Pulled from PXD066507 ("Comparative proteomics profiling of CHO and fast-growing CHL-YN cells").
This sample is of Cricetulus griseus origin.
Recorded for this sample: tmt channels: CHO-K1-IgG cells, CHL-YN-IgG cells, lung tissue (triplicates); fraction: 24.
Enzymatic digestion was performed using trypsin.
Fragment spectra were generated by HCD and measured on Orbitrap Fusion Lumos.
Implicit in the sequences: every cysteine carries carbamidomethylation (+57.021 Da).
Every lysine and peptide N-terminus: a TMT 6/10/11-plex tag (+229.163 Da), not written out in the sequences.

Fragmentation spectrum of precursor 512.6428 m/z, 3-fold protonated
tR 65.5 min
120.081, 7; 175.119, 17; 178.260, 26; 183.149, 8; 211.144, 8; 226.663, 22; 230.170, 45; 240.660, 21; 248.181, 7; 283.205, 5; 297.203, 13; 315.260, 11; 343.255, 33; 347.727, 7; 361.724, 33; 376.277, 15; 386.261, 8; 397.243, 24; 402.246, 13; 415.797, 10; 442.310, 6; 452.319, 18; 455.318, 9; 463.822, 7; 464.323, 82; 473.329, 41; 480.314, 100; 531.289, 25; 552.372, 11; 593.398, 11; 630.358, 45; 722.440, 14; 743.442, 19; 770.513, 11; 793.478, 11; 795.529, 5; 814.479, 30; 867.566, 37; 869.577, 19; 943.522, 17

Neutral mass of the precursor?
First m/z − 1.00728, then × 3: 1534.907 Da.

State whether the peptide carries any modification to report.
No, none.

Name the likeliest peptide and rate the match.
LHLEAIVENLR
Assignment confidence: almost certain

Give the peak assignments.
y(1) at 175.119, tag ion at 230.170, b(2)²⁺ at 240.660, b(3)²⁺ at 297.203, a(1) at 315.260, b(1) at 343.255, b(4)²⁺ at 361.724, b(5)²⁺ at 397.243, y(3) at 402.246, a(2) at 452.319, b(2) at 480.314, y(4) at 531.289, b(3) at 593.398, y(5) at 630.358, b(4) at 722.440, y(6) at 743.442, b(5) at 793.478, y(7) at 814.479, y(8) at 943.522